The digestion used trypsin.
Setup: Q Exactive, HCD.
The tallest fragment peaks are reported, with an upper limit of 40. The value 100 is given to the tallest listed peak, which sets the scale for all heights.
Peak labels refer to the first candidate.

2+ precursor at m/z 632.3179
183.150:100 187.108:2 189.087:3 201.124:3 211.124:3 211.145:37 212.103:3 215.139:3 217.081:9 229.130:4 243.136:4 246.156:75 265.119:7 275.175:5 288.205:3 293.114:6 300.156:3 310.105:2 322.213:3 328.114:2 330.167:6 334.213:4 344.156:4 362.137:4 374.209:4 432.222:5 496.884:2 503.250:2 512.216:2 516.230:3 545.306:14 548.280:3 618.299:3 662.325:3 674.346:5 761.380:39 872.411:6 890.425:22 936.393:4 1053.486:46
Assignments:
* 183.150 = a2
* 189.087 = int(ES-CO)
* 211.145 = b2
* 215.139 = int(EL-CO)
* 217.081 = int(ES)
* 229.130 = y2-NH3
* 243.136 = int(EL)
* 246.156 = y2
* 265.119 = int(YE-CO)
* 293.114 = int(YE)
* 300.156 = int(LAD)
* 330.167 = int(SEL)
* 344.156 = y3-NH3
* 374.209 = b3
* 432.222 = y4
* 503.250 = b4
* 545.306 = y5
* 674.346 = y6
* 761.380 = y7
* 872.411 = y8-H2O
* 890.425 = y8
* 1053.486 = y9
Suggested sequence: (+26)-ALYESELADAR, very likely, 85%
Mods: an acetaldehyde adduct on the N-terminus; Theoretical neutral mass: 1262.6143 Da; Precursor error: +5.5 ppm